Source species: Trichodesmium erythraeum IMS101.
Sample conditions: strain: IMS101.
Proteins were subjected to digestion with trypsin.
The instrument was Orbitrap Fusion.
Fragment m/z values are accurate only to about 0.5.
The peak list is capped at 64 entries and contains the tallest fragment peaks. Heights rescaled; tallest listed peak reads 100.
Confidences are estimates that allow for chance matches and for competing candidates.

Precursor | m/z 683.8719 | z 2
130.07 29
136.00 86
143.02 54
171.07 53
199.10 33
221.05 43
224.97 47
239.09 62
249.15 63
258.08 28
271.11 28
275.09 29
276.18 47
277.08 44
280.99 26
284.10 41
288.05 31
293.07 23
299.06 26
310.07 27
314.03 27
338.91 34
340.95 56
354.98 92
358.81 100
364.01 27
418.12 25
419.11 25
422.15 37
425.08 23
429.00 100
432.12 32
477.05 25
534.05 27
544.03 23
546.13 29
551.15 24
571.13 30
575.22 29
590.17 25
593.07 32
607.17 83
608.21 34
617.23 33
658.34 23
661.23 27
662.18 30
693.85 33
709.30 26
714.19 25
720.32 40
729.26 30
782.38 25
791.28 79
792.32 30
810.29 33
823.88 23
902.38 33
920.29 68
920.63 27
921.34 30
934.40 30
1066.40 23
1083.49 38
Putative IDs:
#1 GLLYEAIANFQK: 99%
Precursor mass error: -0.0 ppm | Share of listed intensity explained: 33% | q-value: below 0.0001 | Observed mass: 1365.729 Da | Order taken from the database: G1-L2, A8-N9, Q11-K12
Labelled peaks: y2 +QK = 275.09, y3 +F = 422.15, y5 +AN = 607.17, y6 +I = 720.32, y7 +A = 791.28, y8 +E = 920.29, y9 +Y = 1083.49, b2 +GL = 171.07, b3 +L = 284.10, y1-17 = 130.07, y2-17 = 258.08, y5-17 = 590.17, y9-17 = 1066.40, a2 = 143.02, a4 = 419.11, immonium Y = 136.00, y5 iso1 = 608.21, y7 iso1 = 792.32